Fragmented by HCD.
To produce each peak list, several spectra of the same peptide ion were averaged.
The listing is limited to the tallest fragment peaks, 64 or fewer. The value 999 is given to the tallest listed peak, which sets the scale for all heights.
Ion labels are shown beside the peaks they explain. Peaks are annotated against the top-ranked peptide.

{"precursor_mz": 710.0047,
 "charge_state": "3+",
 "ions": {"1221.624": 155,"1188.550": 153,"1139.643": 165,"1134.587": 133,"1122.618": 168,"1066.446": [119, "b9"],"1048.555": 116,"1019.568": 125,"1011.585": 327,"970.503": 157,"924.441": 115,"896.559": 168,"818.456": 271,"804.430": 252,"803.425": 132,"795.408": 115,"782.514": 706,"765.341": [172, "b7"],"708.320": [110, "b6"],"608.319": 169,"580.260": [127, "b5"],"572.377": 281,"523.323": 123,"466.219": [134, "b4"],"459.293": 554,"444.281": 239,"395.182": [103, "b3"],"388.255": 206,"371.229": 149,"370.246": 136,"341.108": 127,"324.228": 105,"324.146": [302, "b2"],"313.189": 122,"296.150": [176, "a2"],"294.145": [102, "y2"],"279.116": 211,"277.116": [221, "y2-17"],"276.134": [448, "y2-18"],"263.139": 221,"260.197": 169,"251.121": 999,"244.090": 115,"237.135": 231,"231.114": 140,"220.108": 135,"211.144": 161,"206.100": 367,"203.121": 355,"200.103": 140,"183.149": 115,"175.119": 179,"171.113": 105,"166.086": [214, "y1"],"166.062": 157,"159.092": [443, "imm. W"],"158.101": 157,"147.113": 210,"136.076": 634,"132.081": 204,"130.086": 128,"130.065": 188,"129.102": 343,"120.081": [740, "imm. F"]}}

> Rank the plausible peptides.
HWAANQGWDLNKDGQIQF (confidence 99%)

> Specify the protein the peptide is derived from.
D-galactose/methyl-galactoside binding periplasmic protein MglB (mglB, P0AEE5), residues 149 to 166.

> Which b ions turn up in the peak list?
b2, b3, b4, b5, b6, b7 and b9.